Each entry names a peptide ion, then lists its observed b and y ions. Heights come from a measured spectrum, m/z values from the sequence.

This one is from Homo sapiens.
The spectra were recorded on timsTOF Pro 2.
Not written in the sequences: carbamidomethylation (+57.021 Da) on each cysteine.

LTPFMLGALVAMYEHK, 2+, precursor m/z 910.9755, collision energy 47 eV
	284.172 23% = y2
	413.214 16% = y3
	459.260 33% = b4
	576.278 27% = y4
	590.301 13% = b5
	703.385 15% = b6
	707.318 31% = y5
	760.406 20% = b7
	778.355 79% = y6
	831.443 14% = b8
	877.424 73% = y7
	944.527 21% = b9
	990.508 19% = y8
	1043.596 17% = b10
	1061.545 18% = y9
	1118.566 100% = y10
	1231.650 32% = y11
	1362.691 14% = y12
	1509.759 17% = y13

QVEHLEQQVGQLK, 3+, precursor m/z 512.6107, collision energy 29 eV
	260.197 68% = y2
	445.277 51% = y4
	494.236 78% = b4
	544.345 100% = y5
	654.849 5% = y11^2
	672.404 51% = y6
	704.383 58% = y12^2
	736.362 70% = b6
	800.462 39% = y7
	864.421 34% = b7
	929.505 48% = y8
	1276.628 34% = b11

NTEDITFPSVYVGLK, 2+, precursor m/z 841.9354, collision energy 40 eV
	345.140 100% = b3
	416.287 49% = y4
	460.167 52% = b4
	573.251 55% = b5
	579.350 28% = y5
	674.299 67% = b6
	678.419 39% = y6
	821.368 22% = b7
	862.503 35% = y8
	1009.572 43% = y9
	1110.619 50% = y10
	1223.703 45% = y11
	1338.730 23% = y12

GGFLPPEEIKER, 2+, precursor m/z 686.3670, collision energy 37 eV
	262.119 48% = b3
	375.203 58% = b4
	432.257 41% = y3
	472.255 35% = b5
	674.383 79% = y5
	803.426 35% = y6
	900.479 58% = y7
	997.531 100% = y8
	1110.615 11% = y9

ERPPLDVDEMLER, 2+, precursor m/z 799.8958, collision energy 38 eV
	304.162 100% = y2
	677.329 93% = y5
	708.367 81% = b6
	792.356 78% = y6
	891.424 73% = y7
	922.463 66% = b8
	1051.505 37% = b9
	1424.673 50% = b12

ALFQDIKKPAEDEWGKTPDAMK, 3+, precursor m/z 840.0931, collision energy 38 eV
	332.197 34% = b3
	561.270 58% = y5
	581.782 82% = y10^2
	662.318 58% = y6
	678.862 87% = b12^2
	743.383 75% = b13^2
	787.861 78% = y14^2
	790.413 60% = y7
	816.461 83% = b7
	836.422 100% = b14^2
	847.434 46% = y8
	851.909 88% = y15^2
	928.981 49% = b16^2
	944.556 39% = b8
	972.498 73% = y17^2
	1033.514 38% = y9
	1085.544 18% = b19^2
	1094.041 77% = y19^2
	1186.583 52% = b21^2

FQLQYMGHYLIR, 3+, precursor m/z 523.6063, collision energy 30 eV
	276.134 62% = b2
	379.719 6% = y6^2
	526.771 64% = y8^2
	590.800 100% = y9^2
	647.342 69% = y10^2
	701.409 24% = y5
	758.431 21% = y6
	889.471 51% = y7
	1052.535 62% = y8
	1180.593 66% = y9

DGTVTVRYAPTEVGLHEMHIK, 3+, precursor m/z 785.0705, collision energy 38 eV
	329.173 61% = y5^2
	454.245 96% = y7^2
	482.755 83% = y8^2
	532.289 75% = y9^2
	657.339 40% = y5
	695.354 66% = b13^2
	729.389 63% = b7
	794.398 63% = y6
	940.496 99% = y16^2
	964.503 93% = y8
	991.020 90% = y17^2
	1104.049 100% = b20^2
	1161.590 57% = b11
	1192.614 50% = y10
	1390.715 65% = y12
	1446.722 30% = b14
	1696.865 7% = b16

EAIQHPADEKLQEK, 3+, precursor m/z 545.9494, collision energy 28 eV
	387.721 96% = y6^2
	529.280 45% = y9^2
	597.809 63% = y10^2
	645.393 17% = y5
	661.839 82% = y11^2
	676.341 62% = b6
	718.381 100% = y12^2
	747.378 38% = b7
	753.899 64% = y13^2
	862.405 62% = b8
	889.463 39% = y7
	960.500 23% = y8
	1057.552 47% = y9

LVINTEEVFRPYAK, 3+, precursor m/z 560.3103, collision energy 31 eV
	326.244 67% = b3
	478.266 58% = y4
	505.277 37% = y8^2
	569.798 80% = y9^2
	620.322 81% = y10^2
	634.367 37% = y5
	677.344 94% = y11^2
	733.886 73% = y12^2
	781.436 36% = y6
	783.420 100% = y13^2
	880.504 36% = y7
	1009.547 37% = y8
	1138.589 30% = y9
	1239.637 27% = y10
	1353.680 4% = y11

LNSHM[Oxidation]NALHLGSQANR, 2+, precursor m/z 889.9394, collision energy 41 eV
	360.199 69% = y3
	452.225 63% = b4
	575.290 100% = y5
	632.311 48% = y6
	713.304 24% = b6
	745.395 44% = y7
	784.341 40% = b7
	882.454 62% = y8
	995.538 52% = y9
	1147.568 30% = b10
	1180.618 32% = y11

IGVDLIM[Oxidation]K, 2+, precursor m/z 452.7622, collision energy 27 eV
	294.148 95% = y2
	385.208 32% = b4
	498.292 70% = b5
	520.316 63% = y4
	635.343 66% = y5
	734.412 51% = y6
	791.433 100% = y7

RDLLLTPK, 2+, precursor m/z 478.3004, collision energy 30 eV
	244.166 100% = y2
	272.135 68% = b2
	345.213 60% = y3
	385.219 59% = b3
	611.388 43% = b5
	712.435 94% = b6
	809.488 59% = b7

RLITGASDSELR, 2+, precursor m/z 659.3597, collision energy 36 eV
	288.203 94% = y2
	504.278 100% = y4
	612.383 35% = b6
	814.442 57% = b8
	834.395 52% = y8
	1030.516 59% = b10
	1048.527 95% = y10
	1161.611 53% = y11